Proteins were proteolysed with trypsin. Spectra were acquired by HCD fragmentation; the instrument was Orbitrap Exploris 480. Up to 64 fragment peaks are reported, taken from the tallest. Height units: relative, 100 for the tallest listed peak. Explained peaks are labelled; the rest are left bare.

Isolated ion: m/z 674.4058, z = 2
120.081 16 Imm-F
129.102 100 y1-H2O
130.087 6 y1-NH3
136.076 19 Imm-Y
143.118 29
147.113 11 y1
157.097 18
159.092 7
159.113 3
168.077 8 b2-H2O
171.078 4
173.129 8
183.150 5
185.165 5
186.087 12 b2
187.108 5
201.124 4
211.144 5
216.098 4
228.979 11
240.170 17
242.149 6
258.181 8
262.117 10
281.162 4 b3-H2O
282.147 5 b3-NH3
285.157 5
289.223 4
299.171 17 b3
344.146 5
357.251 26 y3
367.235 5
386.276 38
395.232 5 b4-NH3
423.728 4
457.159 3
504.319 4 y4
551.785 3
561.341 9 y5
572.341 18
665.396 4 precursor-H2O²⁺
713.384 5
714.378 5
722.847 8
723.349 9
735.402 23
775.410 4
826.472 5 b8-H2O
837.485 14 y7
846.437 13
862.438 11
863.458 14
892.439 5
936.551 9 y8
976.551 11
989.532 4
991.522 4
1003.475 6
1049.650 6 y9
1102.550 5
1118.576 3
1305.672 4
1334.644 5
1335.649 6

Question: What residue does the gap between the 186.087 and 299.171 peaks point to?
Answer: The match is leucine or isoleucine (L/I): gap 113.084, residue mass 113.084.

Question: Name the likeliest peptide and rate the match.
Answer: QGILVYIGFPLK (high)

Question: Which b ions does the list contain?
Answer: b2 and b3.

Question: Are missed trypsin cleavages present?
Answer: The peptide contains none.

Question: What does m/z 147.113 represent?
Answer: Identity of m/z 147.113: y1 - the last residue (K), charge 1+.

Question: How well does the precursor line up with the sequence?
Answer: The error is +0.6 ppm, given a calculated m/z of 674.4054.